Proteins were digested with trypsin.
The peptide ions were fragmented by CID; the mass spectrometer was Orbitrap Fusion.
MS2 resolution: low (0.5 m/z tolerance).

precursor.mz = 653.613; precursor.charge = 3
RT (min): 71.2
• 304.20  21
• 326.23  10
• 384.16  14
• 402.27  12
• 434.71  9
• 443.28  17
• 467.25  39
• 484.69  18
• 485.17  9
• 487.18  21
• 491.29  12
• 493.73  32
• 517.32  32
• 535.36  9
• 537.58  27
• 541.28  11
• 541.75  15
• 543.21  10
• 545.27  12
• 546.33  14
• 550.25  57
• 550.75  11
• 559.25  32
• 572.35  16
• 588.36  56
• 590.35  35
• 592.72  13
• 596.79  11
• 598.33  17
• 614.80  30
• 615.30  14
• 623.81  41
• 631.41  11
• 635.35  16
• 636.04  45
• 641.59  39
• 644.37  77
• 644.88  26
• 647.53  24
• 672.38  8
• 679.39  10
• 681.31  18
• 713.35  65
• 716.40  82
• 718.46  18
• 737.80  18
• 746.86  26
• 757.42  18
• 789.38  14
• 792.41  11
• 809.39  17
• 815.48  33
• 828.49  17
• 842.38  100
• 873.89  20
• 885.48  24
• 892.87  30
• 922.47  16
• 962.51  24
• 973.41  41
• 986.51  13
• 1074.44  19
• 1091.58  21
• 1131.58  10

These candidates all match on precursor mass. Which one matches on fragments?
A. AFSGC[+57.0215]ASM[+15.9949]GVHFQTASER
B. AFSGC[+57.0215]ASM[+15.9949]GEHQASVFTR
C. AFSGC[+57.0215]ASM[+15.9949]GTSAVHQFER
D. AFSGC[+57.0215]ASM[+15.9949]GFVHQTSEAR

(C)
In terms of matched b and y ions, the counts are 9 for A, 9 for B, 15 for C and 9 for D.

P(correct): 90%
Identified fragments:
  304.20 y2
  443.28 b9 2+
  493.73 b10 2+
  537.58 b11 2+ or y9 2+
  681.31 b7
  716.40 y5
  815.48 y6
  828.49 b16 2+ or b8
  885.48 b9
  892.87 b17 2+
  973.41 y8
  986.51 b10
  1074.44 y9
  1131.58 y10